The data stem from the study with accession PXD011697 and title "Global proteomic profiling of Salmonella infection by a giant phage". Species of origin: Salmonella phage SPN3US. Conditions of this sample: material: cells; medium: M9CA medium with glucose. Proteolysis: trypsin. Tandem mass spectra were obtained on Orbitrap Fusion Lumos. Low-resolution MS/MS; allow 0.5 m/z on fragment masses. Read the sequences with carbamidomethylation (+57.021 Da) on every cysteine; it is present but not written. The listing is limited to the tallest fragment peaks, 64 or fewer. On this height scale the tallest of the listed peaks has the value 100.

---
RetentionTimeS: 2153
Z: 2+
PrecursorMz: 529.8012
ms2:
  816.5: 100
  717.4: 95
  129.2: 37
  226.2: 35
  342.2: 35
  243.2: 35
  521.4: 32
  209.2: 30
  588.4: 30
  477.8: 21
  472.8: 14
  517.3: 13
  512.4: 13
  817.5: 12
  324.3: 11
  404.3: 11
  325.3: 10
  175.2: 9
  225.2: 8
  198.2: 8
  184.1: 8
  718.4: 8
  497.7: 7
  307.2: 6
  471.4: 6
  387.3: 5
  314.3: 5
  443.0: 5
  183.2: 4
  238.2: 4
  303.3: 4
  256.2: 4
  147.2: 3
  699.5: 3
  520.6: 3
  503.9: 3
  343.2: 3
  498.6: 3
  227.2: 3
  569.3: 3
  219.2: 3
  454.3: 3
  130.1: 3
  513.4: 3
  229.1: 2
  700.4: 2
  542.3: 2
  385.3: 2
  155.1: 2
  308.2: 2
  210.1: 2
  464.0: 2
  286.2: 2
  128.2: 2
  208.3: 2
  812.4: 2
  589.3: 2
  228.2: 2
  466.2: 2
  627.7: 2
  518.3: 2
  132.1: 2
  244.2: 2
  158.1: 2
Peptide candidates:
#1 NKVEAITQR	99%
Calculated mass: 1057.5880 Da | Intensity explained: 64% | Precursor neutral mass: 1057.588 Da | Order not fixed by the main ion series: none
Annotation: y1-17 158.1 | y1 175.2 | b2-18 225.2 | b2-17 226.2 | b2 243.2 | y2 303.3 | a3 314.3 | b3-18 324.3 | b3 342.2 | y3-17 387.3 | y3 404.3 | b4-17 454.3 | b4 471.4 | y8^2 472.8 | y4 517.3 | y4 M+1 518.3 | b5 542.3 | y5 588.4 | y5 M+1 589.3 | y6-18 699.5 | y6 717.4 | y6 M+1 718.4 | y7 816.5 | y7 M+1 817.5